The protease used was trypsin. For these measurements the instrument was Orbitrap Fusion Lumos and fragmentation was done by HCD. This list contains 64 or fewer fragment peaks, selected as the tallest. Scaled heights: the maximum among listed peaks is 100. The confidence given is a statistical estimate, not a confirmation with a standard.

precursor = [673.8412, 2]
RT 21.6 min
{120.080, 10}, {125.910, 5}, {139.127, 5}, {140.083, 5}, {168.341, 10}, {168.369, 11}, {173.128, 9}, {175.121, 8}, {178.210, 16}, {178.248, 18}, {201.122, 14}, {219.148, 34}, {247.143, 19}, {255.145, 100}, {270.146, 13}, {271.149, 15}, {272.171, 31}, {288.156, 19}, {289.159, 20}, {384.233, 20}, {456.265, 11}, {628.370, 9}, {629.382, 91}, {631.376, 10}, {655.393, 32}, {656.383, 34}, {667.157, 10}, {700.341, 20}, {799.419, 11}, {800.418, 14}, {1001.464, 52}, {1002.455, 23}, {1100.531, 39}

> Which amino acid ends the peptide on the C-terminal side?
Arginine, written R.

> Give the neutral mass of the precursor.
1345.668 Da, found by subtracting 1.00728 from the m/z and multiplying the difference by 2.

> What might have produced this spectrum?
{"FVVSDVNGEQPR": "secure"}

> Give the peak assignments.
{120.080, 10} immonium F, {125.910, 5} none, {139.127, 5} none, {140.083, 5} none, {168.341, 10} none, {168.369, 11} none, {173.128, 9} none, {175.121, 8} y1+, {178.210, 16} none, {178.248, 18} none, {201.122, 14} none, {219.148, 34} a2+, {247.143, 19} b2+, {255.145, 100} y2-NH3+, {270.146, 13} none, {271.149, 15} none, {272.171, 31} y2+, {288.156, 19} none, {289.159, 20} none, {384.233, 20} none, {456.265, 11} none, {628.370, 9} none, {629.382, 91} none, {631.376, 10} none, {655.393, 32} none, {656.383, 34} none, {667.157, 10} none, {700.341, 20} y6+, {799.419, 11} none, {800.418, 14} none, {1001.464, 52} y9+, {1002.455, 23} none, {1100.531, 39} y10+